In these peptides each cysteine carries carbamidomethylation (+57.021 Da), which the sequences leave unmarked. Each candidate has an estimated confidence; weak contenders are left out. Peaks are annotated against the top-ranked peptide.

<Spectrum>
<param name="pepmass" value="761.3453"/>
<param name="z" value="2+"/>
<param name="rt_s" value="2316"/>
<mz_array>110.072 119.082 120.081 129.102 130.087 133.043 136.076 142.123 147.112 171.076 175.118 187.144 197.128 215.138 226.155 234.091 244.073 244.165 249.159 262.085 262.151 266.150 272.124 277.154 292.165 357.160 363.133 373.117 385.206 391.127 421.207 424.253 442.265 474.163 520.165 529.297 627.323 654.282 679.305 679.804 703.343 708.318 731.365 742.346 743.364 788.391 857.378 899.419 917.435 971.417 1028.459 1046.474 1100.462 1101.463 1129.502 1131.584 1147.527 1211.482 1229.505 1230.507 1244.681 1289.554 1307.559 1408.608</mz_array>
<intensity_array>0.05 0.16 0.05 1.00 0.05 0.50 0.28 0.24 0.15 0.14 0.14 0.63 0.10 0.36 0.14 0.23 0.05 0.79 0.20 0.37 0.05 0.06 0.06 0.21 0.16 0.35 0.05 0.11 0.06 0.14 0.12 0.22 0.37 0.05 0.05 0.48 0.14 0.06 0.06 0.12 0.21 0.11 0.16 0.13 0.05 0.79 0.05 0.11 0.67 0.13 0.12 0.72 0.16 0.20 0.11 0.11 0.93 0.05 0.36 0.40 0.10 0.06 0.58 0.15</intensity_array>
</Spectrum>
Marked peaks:
ion	m/z
y1+ +K	147.112
y2+ +P	244.165
y4+ +PT	442.265
y5+ +S	529.297
y6+ +W(ox)	731.365
y7+ +G	788.391
y8+ +E	917.435
y9+ +E	1046.474
y10+ +T	1147.527
y11+ +C	1307.559
y11++	654.282
y12+ +T	1408.608
b2+ +IT	215.138
y1-H2O+	129.102
y1-NH3+	130.087
y2-H2O+	226.155
y4-H2O+	424.253
y8-H2O+	899.419
y9-H2O+	1028.459
y11-H2O+	1289.554
b2-H2O+	197.128
b3-H2O+	357.160
a2+	187.144
int. TC-CO	234.091
int. TC-H2O	244.073
int. TC	262.085
int. TCT	363.133
int. CTE-H2O	373.117
int. CTE	391.127
imm. C(cam)	133.043
Leading candidate: ITCTEEGW(ox)SPTPK
Estimated probability: 90%
Elemental formula: C65H100N16O24S | Monoisotopic mass: 1520.6817 Da | Mass error: -3.7 ppm | Share of listed intensity explained: 69% | Bond coverage: 11 of 12 | Precursor neutral mass: 1520.676 Da | Residues whose order the peaks leave open: P10-T11

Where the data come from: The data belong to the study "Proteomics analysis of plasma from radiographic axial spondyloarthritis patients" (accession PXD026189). The origin of the sample is Homo sapiens. Sample conditions: material: depleted plasma; time: baseline; treatment: none (pre-treatment); clinical group: axial spondyloarthritis, non-responder. Digestion protease: trypsin. The experiment used Q Exactive HF as its mass spectrometer.